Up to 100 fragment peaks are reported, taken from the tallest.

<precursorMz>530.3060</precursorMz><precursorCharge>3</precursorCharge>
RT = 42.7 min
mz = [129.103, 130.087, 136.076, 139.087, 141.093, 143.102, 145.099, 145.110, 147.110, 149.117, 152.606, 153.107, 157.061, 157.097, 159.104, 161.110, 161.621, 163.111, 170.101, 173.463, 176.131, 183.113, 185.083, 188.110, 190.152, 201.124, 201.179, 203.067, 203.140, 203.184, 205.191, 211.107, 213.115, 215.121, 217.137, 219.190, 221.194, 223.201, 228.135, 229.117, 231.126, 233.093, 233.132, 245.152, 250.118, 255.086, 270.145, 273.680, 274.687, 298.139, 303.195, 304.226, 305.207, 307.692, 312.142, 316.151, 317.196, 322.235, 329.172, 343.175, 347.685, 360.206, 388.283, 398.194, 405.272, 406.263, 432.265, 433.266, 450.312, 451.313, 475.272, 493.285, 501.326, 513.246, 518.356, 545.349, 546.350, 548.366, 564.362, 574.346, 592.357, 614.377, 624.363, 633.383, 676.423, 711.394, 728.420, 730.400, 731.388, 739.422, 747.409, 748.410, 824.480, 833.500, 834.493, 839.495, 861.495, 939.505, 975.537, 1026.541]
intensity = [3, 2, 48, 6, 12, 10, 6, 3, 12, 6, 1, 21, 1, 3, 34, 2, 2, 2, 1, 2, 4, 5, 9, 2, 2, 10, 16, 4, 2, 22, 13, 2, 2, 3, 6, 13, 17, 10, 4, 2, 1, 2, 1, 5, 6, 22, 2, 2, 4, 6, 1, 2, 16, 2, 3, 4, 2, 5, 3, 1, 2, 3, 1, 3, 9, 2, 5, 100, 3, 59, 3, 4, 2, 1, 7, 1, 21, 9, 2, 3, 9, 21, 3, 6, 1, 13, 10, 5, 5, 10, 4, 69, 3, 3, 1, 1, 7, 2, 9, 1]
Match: (itraq8)-QLSDLNYK(itraq8)
Confidence in the match: 99%
Runners-up: none close
Chemical formula: C57[13C]14H117N17[15N]2O21; Monoisotopic mass: 1587.9082 Da; Precursor mass error: -7.5 ppm; Share of listed intensity explained: 50%; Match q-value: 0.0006; Order taken from the database: none
Explained peaks:
451.313	y1
614.377	y2
307.692	y2++
728.420	y3
433.266	b1
546.350	b2
633.383	b3
748.410	b4
861.495	b5
975.537	b6
711.394	y3-NH3
824.480	y4-NH3
939.505	y5-NH3
1026.541	y6-NH3
730.400	b4-H2O
731.388	b4-NH3
405.272	a1
518.356	a2
833.500	a5
183.113	int(LS-H2O)
201.124	int(LS)
203.067	int(SD)
229.117	int(DL)
136.076	imm(Y)

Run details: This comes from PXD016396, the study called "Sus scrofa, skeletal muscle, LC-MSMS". Organism of origin: Sus scrofa domesticus. Experimental condition: run type: fraction series; strain: Duroc x Landrace x Large White crossbred; material: longissimus dorsi skeletal muscle; multiplexed diets: control (1.31% lysine), lysine deficiency (0.83% lysine), lysine rescue, pooled reference; fraction: 14. Digestion: trypsin. The mass spectrometer used was Orbitrap Fusion, with HCD as the fragmentation method.